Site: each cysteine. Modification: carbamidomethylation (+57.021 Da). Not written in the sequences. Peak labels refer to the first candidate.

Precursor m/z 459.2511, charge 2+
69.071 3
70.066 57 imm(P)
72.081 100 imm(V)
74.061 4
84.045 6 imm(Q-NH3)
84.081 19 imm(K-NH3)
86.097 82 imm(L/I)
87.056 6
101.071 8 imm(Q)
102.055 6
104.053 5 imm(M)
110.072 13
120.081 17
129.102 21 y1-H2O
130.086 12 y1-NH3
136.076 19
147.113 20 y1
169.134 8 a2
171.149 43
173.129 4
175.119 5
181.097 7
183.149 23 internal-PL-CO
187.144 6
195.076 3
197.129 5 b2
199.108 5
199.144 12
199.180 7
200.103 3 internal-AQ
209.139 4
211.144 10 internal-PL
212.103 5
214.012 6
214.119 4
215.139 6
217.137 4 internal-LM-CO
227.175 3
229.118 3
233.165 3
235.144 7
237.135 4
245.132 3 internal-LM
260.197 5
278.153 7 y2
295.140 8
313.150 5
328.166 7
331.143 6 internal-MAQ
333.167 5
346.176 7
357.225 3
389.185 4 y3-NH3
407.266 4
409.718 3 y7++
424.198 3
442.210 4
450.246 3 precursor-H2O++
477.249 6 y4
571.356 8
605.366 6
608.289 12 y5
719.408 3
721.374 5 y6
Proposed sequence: VPLMAQMK, 0.99
Modified residues: none
Precursor error: +0.2 ppm
Cleavages seen: 6 of 7
From protein: Probable nitrate transporter NarT (narT, Q99RP1)
Protein's organism: Staphylococcus aureus
Residues the ladder does not order: A5-Q6

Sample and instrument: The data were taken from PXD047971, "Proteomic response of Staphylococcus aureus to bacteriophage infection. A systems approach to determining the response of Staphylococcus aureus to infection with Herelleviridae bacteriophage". The material is from Staphylococcus aureus. Experimental condition: strain: SA191REV (sequence type 239); material: cells; medium: LB. For digestion, trypsin was used. Measured on Q Exactive HF.